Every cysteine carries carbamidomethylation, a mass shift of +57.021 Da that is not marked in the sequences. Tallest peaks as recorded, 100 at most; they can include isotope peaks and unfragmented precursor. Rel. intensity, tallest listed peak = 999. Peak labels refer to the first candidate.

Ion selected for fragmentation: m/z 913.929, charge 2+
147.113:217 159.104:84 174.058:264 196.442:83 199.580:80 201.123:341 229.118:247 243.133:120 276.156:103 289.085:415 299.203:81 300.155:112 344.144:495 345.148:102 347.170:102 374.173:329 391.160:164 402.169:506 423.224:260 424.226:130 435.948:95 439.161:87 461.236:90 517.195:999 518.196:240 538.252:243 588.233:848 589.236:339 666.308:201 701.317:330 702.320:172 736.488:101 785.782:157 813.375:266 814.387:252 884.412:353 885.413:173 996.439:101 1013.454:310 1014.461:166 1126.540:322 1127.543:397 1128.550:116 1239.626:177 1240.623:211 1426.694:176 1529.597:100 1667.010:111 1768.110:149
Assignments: 147.113 -> y1, 174.058 -> b1, 201.123 -> internal DI-28, 229.118 -> internal DI, 243.133 -> internal LE, 276.156 -> y2, 289.085 -> b2, 300.155 -> internal IDA, 344.144 -> internal DID, 345.148 -> internal DID 13C, 347.170 -> internal AFQ, 374.173 -> a3, 391.160 -> internal FQD, 402.169 -> b3, 423.224 -> y3, 424.226 -> y3 13C, 461.236 -> internal LEAF, 517.195 -> b4, 518.196 -> b4 13C, 538.252 -> y4, 588.233 -> b5, 589.236 -> b5 13C, 666.308 -> y5, 701.317 -> b6, 702.320 -> b6 13C, 813.375 -> y6, 884.412 -> y7, 885.413 -> y7 13C, 1013.454 -> y8, 1014.461 -> y8 13C, 1126.540 -> y9, 1127.543 -> y9 13C, 1128.550 -> y9 13C2, 1239.626 -> y10, 1240.623 -> y10 13C
Best candidate: [+42.0106]-MDIDALLEAFQDFEK (prob. 99%)
Modifications: acetylation on the N-terminus
Molecular formula: C82H123N17O28S
Intensity explained: 86%
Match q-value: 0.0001
Measured neutral mass: 1825.843 Da
Order not shown by the fragments: none

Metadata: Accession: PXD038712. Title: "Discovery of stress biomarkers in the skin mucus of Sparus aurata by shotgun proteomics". Sample origin: Sparus aurata. Sample conditions: material: skin mucus; treatment: hypoxia. Proteolysis: trypsin. Instrument = Q Exactive.